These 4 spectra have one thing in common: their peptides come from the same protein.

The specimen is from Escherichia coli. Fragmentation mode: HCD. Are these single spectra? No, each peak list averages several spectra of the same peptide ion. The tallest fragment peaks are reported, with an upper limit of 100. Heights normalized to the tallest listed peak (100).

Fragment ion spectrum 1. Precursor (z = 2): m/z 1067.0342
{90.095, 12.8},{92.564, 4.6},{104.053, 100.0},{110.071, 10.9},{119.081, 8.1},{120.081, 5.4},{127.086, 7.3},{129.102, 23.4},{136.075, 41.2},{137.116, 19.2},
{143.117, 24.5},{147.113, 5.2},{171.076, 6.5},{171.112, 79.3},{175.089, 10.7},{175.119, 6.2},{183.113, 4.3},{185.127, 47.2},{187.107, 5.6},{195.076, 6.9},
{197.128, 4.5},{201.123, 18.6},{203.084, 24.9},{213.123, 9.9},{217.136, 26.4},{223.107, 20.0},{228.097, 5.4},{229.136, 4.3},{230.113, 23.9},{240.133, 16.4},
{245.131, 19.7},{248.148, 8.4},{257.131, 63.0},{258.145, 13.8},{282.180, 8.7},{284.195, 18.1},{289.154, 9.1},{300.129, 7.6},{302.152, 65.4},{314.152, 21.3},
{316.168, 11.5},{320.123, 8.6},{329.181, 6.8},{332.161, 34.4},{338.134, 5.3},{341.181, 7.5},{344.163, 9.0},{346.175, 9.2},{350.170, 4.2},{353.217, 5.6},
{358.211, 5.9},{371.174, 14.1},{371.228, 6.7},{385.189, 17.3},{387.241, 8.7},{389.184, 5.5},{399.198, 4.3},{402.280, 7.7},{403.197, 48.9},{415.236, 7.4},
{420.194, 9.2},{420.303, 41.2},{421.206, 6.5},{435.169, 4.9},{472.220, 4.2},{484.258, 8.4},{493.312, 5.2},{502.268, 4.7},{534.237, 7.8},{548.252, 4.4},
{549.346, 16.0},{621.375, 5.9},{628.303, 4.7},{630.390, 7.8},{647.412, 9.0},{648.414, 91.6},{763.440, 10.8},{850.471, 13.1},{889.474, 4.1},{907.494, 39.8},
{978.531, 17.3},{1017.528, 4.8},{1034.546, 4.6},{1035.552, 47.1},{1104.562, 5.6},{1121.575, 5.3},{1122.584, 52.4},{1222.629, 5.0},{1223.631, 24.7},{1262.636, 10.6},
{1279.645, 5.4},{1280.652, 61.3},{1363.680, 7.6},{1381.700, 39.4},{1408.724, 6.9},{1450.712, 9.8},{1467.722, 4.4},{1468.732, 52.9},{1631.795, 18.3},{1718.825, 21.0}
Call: VAMLSYSTGTSGAGSDVEK[+8.0142]VR[+10.0083]
Estimated confidence: confident
Peak labels: 185.13 = y1 | 284.20 = y2 | 420.30 = y3 | 549.35 = y4 | 648.41 = y5 | 763.44 = y6 | 850.47 = y7 | 907.49 = y8 | 978.53 = y9 | 1035.55 = y10 | 1122.58 = y11 | 1223.63 = y12 | 1280.65 = y13 | 1381.70 = y14 | 1468.73 = y15 | 1631.80 = y16 | 1718.83 = y17 | 171.11 = b2 | 302.15 = b3 | 415.24 = b4 | 502.27 = b5 | 1262.64 = y13-H2O | 1363.68 = y14-H2O | 1450.71 = y15-H2O | 484.26 = b5-H2O | 143.12 = a2 | 387.24 = a4 | 175.09 = internal AM-CO | 183.11 = internal LS-H2O | 201.12 = internal LS | 203.08 = internal AM | 217.14 = internal ML-CO | 245.13 = internal ML | 314.15 = internal MLS-H2O | 316.17 = internal AML | 320.12 = internal SYS-H2O | 332.16 = internal MLS | 338.13 = internal SYS | 403.20 = internal AMLS | 104.05 = imm. M | 136.08 = imm. Y

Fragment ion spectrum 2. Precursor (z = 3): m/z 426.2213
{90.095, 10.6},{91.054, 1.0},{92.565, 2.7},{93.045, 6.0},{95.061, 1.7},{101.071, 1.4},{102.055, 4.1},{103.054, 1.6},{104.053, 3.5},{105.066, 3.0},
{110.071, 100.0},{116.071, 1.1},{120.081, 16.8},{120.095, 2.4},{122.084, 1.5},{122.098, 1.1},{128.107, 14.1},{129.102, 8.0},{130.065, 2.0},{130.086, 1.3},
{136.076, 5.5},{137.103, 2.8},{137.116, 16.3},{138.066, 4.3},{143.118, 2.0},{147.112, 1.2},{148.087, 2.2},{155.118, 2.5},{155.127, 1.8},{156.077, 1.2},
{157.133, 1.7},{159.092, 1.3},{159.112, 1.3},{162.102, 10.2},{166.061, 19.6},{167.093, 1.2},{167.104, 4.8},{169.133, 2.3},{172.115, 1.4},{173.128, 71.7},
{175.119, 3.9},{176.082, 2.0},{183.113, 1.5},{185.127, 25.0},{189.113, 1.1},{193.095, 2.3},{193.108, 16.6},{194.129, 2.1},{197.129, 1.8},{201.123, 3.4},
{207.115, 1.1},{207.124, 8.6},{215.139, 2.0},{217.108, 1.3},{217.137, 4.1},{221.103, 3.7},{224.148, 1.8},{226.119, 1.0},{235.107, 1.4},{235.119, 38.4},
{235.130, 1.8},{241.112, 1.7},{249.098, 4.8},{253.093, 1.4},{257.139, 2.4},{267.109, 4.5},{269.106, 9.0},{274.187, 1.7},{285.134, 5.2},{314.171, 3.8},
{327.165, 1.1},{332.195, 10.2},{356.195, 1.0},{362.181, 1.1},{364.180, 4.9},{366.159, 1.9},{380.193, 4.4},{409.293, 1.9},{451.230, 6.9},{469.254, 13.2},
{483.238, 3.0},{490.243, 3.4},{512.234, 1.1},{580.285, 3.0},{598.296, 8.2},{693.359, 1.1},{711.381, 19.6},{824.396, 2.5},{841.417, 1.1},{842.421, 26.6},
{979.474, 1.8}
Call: SIPHMLEHFR[+10.0083]
Estimated confidence: confident
Peak labels: 185.13 = y1 | 332.20 = y2 | 469.25 = y3 | 235.13 = y3^2+ | 598.30 = y4 | 711.38 = y5 | 356.20 = y5^2+ | 842.42 = y6 | 979.47 = y7 | 490.24 = y7^2+ | 327.17 = y7^3+ | 201.12 = b2 | 580.29 = y4-H2O | 183.11 = b2-H2O | 173.13 = a2 | 207.12 = internal PH-CO | 235.12 = internal PH | 241.11 = internal HM-CO | 249.10 = internal EH-H2O | 257.14 = internal HF-CO | 267.11 = internal EH | 269.11 = internal HM | 285.13 = internal HF | 362.18 = internal LEH-H2O | 366.16 = internal PHM | 380.19 = internal LEH | 102.06 = imm. E | 104.05 = imm. M | 110.07 = imm. H | 120.08 = imm. F

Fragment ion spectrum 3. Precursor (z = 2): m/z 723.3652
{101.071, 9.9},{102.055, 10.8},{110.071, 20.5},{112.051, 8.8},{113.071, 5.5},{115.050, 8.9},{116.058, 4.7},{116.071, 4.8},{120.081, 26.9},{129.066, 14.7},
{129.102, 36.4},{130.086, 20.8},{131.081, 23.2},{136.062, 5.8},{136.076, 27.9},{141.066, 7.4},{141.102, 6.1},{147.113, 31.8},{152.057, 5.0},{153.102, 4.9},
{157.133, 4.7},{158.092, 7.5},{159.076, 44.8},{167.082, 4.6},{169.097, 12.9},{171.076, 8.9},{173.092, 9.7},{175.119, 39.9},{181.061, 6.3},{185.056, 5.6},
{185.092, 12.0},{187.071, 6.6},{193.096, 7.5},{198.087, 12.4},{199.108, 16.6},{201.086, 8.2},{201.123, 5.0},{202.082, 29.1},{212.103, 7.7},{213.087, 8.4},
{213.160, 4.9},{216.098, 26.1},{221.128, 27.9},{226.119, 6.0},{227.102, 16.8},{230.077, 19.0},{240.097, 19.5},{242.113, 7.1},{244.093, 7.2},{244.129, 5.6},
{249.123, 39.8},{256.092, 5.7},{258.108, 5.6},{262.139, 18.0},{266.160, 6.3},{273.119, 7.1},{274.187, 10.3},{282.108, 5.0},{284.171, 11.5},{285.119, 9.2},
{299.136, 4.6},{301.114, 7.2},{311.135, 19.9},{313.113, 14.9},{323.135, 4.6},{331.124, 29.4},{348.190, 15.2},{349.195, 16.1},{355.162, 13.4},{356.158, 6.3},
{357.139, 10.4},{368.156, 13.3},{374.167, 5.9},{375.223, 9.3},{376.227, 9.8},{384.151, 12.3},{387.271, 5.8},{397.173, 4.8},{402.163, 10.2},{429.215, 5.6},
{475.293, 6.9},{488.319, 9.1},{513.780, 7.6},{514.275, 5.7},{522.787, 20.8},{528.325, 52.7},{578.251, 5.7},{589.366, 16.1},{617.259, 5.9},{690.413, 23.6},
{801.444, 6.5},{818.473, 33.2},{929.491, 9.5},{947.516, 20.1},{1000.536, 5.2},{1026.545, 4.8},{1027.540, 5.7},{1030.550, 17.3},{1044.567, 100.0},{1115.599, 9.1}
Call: TGGDAPD[+14.0157]QTTTIVR
Estimated confidence: confident
Peak labels: 175.12 = y1 | 274.19 = y2 | 387.27 = y3 | 488.32 = y4 | 589.37 = y5 | 690.41 = y6 | 818.47 = y7 | 947.52 = y8 | 1044.57 = y9 | 522.79 = y9^2+ | 1115.60 = y10 | 159.08 = b2 | 216.10 = b3 | 331.12 = b4 | 402.16 = b5 | 158.09 = y1-NH3 | 801.44 = y7-NH3 | 1027.54 = y9-NH3 | 513.78 = y9-H2O^2+ | 514.28 = y9-NH3^2+ | 141.07 = b2-H2O | 198.09 = b3-H2O | 313.11 = b4-H2O | 384.15 = b5-H2O | 131.08 = a2 | 374.17 = a5 | 230.08 = internal GGD | 244.09 = internal GDA | 301.11 = internal GGDA | 355.16 = internal PD[+14.0157]Q | 101.07 = imm. Q

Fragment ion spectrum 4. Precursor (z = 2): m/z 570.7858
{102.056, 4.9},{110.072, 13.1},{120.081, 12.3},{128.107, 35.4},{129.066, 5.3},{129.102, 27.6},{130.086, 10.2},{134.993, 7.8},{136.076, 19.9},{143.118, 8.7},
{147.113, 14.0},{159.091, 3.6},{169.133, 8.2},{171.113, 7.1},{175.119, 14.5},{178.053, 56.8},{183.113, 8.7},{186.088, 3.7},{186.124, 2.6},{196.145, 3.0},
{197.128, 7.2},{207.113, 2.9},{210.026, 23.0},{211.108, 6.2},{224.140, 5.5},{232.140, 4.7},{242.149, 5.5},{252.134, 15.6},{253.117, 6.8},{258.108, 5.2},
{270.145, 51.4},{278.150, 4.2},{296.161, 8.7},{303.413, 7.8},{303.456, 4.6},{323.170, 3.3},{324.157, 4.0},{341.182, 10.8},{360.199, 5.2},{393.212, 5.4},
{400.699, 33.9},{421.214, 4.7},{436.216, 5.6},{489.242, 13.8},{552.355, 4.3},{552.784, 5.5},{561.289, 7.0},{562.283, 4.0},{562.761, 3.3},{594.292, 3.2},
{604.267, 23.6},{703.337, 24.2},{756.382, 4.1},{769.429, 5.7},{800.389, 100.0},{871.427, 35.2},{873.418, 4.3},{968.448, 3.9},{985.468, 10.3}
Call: [+42.0106]-LNAPVDEQGR
Estimated confidence: confident
Peak labels: 175.12 = y1 | 232.14 = y2 | 360.20 = y3 | 489.24 = y4 | 604.27 = y5 | 703.34 = y6 | 800.39 = y7 | 400.70 = y7^2+ | 871.43 = y8 | 436.22 = y8^2+ | 985.47 = y9 | 270.15 = b2 | 341.18 = b3 | 968.45 = y9-NH3 | 252.13 = b2-H2O | 253.12 = b2-NH3 | 323.17 = b3-H2O | 324.16 = b3-NH3 | 128.11 = a1 | 242.15 = a2 | 169.13 = internal PV-CO | 186.09 = internal NA | 197.13 = internal PV | 258.11 = internal EQ | 102.06 = imm. E

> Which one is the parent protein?
Phosphate acetyltransferase (pta, P0A9M8).

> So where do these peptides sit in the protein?
TGGDAPDQTTTIVR (45-58), LNAPVDEQGR (175-184), SIPHMLEHFR (263-272), VAMLSYSTGTSGAGSDVEKVR (586-606).

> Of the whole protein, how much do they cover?
8% (55 of 714 residues).